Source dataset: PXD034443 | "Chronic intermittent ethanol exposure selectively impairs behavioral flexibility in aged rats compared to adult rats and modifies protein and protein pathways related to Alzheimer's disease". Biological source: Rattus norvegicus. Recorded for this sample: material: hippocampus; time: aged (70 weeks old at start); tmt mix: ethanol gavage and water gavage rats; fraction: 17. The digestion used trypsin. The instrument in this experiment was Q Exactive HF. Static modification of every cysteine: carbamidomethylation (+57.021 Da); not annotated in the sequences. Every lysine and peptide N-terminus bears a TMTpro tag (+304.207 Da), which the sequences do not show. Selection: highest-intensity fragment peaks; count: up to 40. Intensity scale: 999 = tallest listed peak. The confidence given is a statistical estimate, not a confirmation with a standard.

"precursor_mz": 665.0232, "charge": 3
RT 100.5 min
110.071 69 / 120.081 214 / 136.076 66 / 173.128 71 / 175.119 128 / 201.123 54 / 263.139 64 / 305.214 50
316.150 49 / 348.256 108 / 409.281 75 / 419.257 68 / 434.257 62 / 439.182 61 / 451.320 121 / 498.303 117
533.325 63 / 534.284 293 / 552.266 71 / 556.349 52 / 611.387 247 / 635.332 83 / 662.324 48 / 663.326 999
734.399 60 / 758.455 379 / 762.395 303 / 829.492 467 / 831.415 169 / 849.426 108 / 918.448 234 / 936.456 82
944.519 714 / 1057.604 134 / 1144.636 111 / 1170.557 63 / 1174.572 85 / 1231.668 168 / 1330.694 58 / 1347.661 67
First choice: NDEVSSLDAFLD(-h2o)LIR
Reliability: strong, 85%
Modified residues: dehydration on D12
Precursor mass error: -0.5 ppm
Backbone bonds with an ion: 12 of 14
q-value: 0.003
Order not shown by the fragments: D12-I14
Peak labels: [(663.326, "b(3)"), (944.519, "y(8)"), (829.492, "y(7)"), (758.455, "y(6)"), (762.395, "b(4)"), (534.284, "b(2)"), (611.387, "y(5)"), (918.448, "b(6)-H2O"), (120.081, "imm. F"), (831.415, "b(5)-H2O"), (1231.668, "y(11)"), (1057.604, "y(9)"), (175.119, "y(1)"), (498.303, "y(4)"), (1144.636, "y(10)"), (849.426, "b(5)"), (635.332, "a(3)"), (936.456, "b(6)"), (173.128, "int. SL-CO"), (419.257, "b(1)"), (734.399, "a(4)"), (201.123, "int. SL"), (305.214, "cleaved tag"), (316.150, "int. EVS")]